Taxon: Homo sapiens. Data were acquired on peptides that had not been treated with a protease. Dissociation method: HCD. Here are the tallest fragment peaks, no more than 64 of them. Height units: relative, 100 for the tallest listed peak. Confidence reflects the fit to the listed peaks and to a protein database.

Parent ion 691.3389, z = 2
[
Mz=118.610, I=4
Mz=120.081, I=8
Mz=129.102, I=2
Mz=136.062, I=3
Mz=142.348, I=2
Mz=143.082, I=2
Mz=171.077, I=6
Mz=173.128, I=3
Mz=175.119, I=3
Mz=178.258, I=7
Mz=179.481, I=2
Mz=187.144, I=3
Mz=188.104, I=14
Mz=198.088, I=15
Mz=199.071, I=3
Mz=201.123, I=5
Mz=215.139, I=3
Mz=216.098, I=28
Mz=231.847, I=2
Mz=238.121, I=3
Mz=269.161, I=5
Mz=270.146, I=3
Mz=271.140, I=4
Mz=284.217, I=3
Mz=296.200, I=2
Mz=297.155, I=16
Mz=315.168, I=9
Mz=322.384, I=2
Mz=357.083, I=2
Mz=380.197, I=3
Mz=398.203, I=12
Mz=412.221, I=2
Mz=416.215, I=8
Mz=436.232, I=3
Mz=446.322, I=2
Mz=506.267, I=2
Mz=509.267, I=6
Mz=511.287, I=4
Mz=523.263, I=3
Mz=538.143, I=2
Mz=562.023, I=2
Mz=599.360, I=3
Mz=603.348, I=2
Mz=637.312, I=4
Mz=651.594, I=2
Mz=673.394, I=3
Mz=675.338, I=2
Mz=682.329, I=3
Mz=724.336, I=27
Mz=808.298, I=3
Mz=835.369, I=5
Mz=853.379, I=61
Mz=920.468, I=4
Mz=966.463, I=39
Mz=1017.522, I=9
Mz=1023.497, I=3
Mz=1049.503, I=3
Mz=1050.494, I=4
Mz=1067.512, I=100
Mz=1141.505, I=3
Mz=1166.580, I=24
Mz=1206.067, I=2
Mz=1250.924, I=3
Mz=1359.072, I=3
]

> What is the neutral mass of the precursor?
(m/z − 1.00728) × 2 = 1380.663 Da.

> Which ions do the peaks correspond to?
175.119  y1 +R
436.232  y4 +GGF
523.263  y5 +S
637.312  y6 +N
724.336  y7 +S
853.379  y8 +E
966.463  y9 +I
1067.512  y10 +T
1166.580  y11 +V
216.098  b2 +NT
315.168  b3 +V
416.215  b4 +T
835.369  y8-H2O
1049.503  y10-H2O
1050.494  y10-NH3
198.088  b2-H2O
199.071  b2-NH3
297.155  b3-H2O
398.203  b4-H2O
511.287  b5-H2O
188.104  a2
682.329  precursor-H2O++
173.128  internal TV-CO
187.144  internal TI-CO
201.123  internal TV
215.139  internal TI
120.081  F immonium

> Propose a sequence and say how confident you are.
NTVTIESNSGGFR
ID confidence: 99%
Other candidates: none

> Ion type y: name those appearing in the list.
y1, y4, y5, y6, y7, y8, y9, y10 and y11.